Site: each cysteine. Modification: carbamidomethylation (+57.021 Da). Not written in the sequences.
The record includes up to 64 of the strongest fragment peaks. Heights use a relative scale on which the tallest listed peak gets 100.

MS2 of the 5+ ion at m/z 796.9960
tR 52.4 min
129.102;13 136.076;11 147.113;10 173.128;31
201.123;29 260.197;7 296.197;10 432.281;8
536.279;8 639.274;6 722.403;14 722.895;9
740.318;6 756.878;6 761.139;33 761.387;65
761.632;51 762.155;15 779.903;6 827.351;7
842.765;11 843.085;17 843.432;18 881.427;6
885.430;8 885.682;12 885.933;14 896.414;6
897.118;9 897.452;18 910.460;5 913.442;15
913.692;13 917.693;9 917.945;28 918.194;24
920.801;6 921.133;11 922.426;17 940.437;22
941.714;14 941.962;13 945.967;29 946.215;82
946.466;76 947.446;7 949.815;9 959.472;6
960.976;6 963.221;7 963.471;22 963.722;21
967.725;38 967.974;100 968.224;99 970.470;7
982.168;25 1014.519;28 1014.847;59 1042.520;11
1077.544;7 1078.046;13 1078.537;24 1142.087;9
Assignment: LSLEGDHSTPPSAYGSVKAYTNFDAERDALNIETAIK, probability 0.99
Modified residues: none | Chemical formula: C174H270N46O61 | Precursor error: -0.1 ppm | Intensity explained: 30% | Bonds covered: 17 of 36 | Observed mass: 3979.944 Da | Residues the ladder does not order: L1-S2, L3-T9, G15-V17, N22-F23, A25-E33, T34-A35
Ions assigned: 147.11 = y1 +K, 260.20 = y2 +I, 432.28 = y4 +TA, 722.40 = y13++, 779.90 = y14++ +D, 910.46 = y16++ +NF, 960.98 = y17++ +T, 1042.52 = y18++ +Y, 1078.05 = y19++ +A, 1142.09 = y20++ +K, 842.77 = y23+++ +GSV, 897.12 = y24+++ +Y, 920.80 = y25+++ +A, 949.82 = y26+++ +S, 982.17 = y27+++ +P, 1014.52 = y28+++ +P, 201.12 = b2 +LS, 940.44 = b9, 129.10 = y1-H2O, 296.20 = b3-H2O, 922.43 = b9-H2O, 173.13 = a2, 136.08 = imm. Y, 897.45 = y24+++ isotope, 921.13 = y25+++ isotope, 1014.85 = y28+++ isotope

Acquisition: Sample from Homo sapiens. The protease used was trypsin. The fragments were produced by HCD.